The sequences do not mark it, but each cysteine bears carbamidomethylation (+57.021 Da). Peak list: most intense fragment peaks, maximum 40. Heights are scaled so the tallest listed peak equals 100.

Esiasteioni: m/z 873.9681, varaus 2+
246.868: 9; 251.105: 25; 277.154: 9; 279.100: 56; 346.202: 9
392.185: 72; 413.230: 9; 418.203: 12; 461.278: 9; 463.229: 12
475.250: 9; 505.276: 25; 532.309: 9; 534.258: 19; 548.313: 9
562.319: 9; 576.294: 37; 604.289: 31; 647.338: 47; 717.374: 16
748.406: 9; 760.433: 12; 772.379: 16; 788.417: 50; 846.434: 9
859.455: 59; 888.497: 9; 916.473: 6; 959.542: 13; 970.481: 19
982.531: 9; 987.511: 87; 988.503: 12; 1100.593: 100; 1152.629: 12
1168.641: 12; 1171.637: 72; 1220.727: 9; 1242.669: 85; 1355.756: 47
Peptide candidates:
- DYILAAIQAAIEEAQK, 0.99
PTMs: none | Molecular formula: C78H127N19O26 | Error: +1.0 ppm | Backbone bonds with an ion: 12 of 15 | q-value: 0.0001 | Taxon: Actinidia chinensis | Observed mass: 1745.922 Da | Residues the ladder does not order: D1-Y2, A14-K16
Assigned peaks:
ion	m/z
y_3	346.20
y_4	475.25
y_5	604.29
y_6	717.37
y_7	788.42
y_8	859.46
y_9	987.51
y_10	1100.59
y_11	1171.64
y_12	1242.67
y_13	1355.76
b_2	279.10
b_3	392.19
b_4	505.28
b_5	576.29
b_6	647.34
b_7	760.43
b_8	888.50
y_9-NH3	970.48
a_2	251.11
internal-YI	277.15
internal-YILA	461.28

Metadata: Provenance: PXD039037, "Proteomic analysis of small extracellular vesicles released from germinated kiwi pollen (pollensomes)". Species sampled: Actinidia chinensis. Sample details: material: extracellular vesicles from pollen; treatment: germinated pollen; medium: germination medium (10% sucrose, boric acid, calcium nitrate). Enzymatic digestion was performed using trypsin. Mass spectrometer used: TripleTOF 6600.